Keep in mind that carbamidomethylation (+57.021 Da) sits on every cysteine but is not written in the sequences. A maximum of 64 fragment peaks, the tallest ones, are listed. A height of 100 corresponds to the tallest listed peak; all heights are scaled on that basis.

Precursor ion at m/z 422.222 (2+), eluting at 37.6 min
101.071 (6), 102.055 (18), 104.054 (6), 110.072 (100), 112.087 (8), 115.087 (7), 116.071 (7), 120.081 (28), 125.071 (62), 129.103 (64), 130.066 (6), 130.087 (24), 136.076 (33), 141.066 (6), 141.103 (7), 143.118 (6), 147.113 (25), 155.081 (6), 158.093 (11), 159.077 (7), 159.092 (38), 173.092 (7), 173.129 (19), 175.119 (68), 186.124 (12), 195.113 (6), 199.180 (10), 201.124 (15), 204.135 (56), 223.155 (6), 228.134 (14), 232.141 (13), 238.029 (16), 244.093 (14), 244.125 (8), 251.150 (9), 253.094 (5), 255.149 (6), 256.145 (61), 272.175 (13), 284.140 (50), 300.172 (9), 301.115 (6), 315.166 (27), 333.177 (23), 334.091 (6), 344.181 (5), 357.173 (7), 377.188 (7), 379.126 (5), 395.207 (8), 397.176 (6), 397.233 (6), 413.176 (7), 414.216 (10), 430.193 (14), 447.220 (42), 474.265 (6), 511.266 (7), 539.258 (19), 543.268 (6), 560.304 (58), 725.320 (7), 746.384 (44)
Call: PWLNEGK (prob. 99%)
Modified residues: none | Calculated mass: 842.4287 Da | Share of listed intensity explained: 48% | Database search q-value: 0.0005 | Neutral mass: 842.429 Da | Order not fixed by the main ion series: none
Peak identities:
immonium E: 102.055
y1-H2O: 129.103
y1-NH3: 130.087
y1: 147.113
immonium W: 159.092
y2-H2O: 186.124
y2: 204.135
a2: 256.145
b2: 284.140
internal-NEG: 301.115
y3-H2O: 315.166
y3: 333.177
internal-WLN: 414.216
y4-NH3: 430.193
y4: 447.220
b4: 511.266
y5: 560.304
y6: 746.384

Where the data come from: Enzyme: trypsin. Fragmentation by HCD; spectra measured on Q Exactive HF.